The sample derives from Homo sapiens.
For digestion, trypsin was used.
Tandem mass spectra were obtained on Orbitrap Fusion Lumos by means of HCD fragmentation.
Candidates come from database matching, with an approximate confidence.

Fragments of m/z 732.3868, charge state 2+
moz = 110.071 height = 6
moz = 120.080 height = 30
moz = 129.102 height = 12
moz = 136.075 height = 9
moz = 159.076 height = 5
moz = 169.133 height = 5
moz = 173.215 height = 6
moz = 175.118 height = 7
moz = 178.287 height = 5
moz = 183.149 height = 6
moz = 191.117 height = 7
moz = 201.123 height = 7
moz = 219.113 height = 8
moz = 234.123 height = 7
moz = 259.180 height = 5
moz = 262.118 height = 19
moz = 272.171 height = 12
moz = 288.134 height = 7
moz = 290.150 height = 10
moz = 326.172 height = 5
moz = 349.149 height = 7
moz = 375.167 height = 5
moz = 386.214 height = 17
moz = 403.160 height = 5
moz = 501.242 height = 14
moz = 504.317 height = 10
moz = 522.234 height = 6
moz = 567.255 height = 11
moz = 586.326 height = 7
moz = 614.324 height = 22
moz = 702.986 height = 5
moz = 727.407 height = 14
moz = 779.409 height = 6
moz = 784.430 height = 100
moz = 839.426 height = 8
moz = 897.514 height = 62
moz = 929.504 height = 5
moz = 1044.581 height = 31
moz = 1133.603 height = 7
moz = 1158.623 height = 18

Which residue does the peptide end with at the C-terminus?
Arginine, written R.

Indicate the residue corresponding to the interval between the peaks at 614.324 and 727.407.
For a gap of 113.083, the match is leucine or isoleucine (L/I), with residue mass 113.084.

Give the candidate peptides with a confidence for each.
* ASFNFLGLLDNPR (prob. 0.99)

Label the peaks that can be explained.
- y1, 175.118
- y2, 272.171
- y3, 386.214
- y4, 501.242
- y5, 614.324
- y6, 727.407
- y7, 784.430
- y8, 897.514
- y9, 1044.581
- y10, 1158.623
- b2, 159.076
- b5, 567.255
- b3-H2O, 288.134
- b4-NH3, 403.160
- internal FN-CO, 234.123
- internal FN, 262.118
- internal SFN, 349.149
- Imm-F, 120.080